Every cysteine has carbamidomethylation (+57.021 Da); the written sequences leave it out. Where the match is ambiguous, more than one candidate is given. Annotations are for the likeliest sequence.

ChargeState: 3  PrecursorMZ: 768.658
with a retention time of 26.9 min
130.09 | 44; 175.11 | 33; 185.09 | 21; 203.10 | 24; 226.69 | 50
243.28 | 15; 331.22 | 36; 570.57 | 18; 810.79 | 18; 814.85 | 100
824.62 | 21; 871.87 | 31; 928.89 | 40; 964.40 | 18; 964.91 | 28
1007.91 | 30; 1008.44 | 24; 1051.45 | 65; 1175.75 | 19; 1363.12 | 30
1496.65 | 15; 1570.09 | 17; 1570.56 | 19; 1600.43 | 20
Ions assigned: 331.22 -> y2 +RR | 814.85 -> y12^2 | 871.87 -> y13^2 +N | 928.89 -> y14^2 +N | 964.40 -> y15^2 +A | 1007.91 -> y16^2 +S | 1051.45 -> y17^2 +S | 203.10 -> b2 +TT | 185.09 -> b2-H2O | 175.11 -> a2
Call: TTSSANNPNLM[Dioxidation]YQDECDRR
Conf.: unlikely, 35%
Measured neutral mass: 2302.952 Da

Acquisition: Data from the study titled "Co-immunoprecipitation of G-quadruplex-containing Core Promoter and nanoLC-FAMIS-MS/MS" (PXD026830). In terms of species, the sample is from Homo sapiens. Experimental condition: strain: HEK293T; material: nuclear extract; extract: pull-down with biotinylated G4-containing core promoter DNA; treatment: TMPyP4; dose: 20 µM. Proteins were subjected to digestion with trypsin. Acquisition: HCD on Orbitrap Exploris 480.